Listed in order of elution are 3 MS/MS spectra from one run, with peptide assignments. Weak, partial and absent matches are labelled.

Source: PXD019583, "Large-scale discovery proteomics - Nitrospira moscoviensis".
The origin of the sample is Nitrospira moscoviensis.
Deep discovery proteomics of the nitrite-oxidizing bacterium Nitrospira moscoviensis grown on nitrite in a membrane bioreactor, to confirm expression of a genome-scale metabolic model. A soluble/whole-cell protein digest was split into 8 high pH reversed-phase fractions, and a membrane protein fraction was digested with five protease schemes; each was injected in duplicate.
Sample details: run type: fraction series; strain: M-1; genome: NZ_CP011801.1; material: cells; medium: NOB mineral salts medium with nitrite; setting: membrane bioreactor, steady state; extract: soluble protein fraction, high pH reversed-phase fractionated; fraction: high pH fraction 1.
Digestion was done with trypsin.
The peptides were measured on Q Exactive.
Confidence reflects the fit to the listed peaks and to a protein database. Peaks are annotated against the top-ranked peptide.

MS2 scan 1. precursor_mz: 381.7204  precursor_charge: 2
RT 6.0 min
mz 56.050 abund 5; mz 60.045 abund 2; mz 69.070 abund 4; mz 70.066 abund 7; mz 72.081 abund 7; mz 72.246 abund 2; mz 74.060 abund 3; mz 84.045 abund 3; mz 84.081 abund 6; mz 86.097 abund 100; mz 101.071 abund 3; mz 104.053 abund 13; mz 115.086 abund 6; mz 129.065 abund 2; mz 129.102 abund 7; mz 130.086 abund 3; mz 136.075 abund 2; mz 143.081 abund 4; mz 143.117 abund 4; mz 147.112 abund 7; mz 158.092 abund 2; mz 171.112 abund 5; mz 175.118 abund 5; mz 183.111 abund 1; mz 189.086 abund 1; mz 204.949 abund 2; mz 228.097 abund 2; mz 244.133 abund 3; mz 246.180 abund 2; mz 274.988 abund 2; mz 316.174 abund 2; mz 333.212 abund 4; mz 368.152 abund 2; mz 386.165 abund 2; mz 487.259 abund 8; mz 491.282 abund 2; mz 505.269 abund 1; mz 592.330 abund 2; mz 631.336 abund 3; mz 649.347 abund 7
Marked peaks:
imm S: 60.045
imm V: 72.081
imm T: 74.060
imm K-NH3: 84.081
imm L/I: 86.097
y1-H2O: 129.102
y1-NH3: 130.086
a2: 143.117
y1: 147.112
b2: 171.112
int(TS): 189.086
y2: 246.180
y7-H2O^2: 316.174
y3: 333.212
y5: 491.282
y6: 592.330
y7-H2O: 631.336
y7: 649.347
Likeliest peptide: IGTSASVK (prob. 95%)
Monoisotopic mass: 761.4283 Da; Precursor mass error: -2.7 ppm; Backbone bonds with an ion: 6 of 7; Protein match: Deoxyribose-phosphate aldolase (deoC, A0A0K2GE71); Precursor neutral mass: 761.426 Da

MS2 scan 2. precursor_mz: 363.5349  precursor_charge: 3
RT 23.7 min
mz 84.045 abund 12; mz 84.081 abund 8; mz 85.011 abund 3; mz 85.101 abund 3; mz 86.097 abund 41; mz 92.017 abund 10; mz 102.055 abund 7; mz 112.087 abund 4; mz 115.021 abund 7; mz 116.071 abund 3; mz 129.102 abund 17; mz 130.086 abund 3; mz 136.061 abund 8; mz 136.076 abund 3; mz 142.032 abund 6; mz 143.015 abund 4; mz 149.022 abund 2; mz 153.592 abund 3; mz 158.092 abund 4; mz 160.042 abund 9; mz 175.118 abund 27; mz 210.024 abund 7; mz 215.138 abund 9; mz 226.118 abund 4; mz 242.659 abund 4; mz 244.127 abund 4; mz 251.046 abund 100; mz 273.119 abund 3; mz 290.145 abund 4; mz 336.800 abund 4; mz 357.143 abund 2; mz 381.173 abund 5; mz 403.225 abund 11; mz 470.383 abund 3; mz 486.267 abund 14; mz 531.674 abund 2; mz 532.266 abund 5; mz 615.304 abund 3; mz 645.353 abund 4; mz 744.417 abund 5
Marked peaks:
imm E-H2O: 84.045
imm K-NH3: 84.081
imm L/I: 86.097
imm E: 102.055
imm R-NH3: 112.087
y1-NH3: 158.092
y1: 175.118
y2-NH3: 273.119
y2: 290.145
y3: 403.225
y4: 532.266
y5: 645.353
y6: 744.417
Likeliest peptide: TDKVLEIDR (prob. 99%)
Monoisotopic mass: 1087.5873 Da; Precursor mass error: -4.1 ppm; Backbone bonds with an ion: 6 of 8; Protein match: Putative Proteasome, beta subunit (NITMOv2_0803, A0A0K2G8F0); Precursor neutral mass: 1087.583 Da

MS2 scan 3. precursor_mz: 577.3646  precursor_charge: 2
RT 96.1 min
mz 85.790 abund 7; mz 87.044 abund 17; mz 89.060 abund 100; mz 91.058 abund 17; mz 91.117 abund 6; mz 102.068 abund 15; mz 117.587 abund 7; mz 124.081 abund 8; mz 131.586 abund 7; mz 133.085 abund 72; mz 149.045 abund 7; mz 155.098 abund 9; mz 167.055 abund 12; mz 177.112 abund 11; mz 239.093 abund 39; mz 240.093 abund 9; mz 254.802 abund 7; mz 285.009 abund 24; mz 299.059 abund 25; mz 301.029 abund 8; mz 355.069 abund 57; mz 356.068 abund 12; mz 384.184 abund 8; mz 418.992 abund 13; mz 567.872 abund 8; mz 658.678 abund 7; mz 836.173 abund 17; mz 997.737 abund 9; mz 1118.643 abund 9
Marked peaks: no assignments
Likeliest peptide: none found
Precursor neutral mass: 1152.715 Da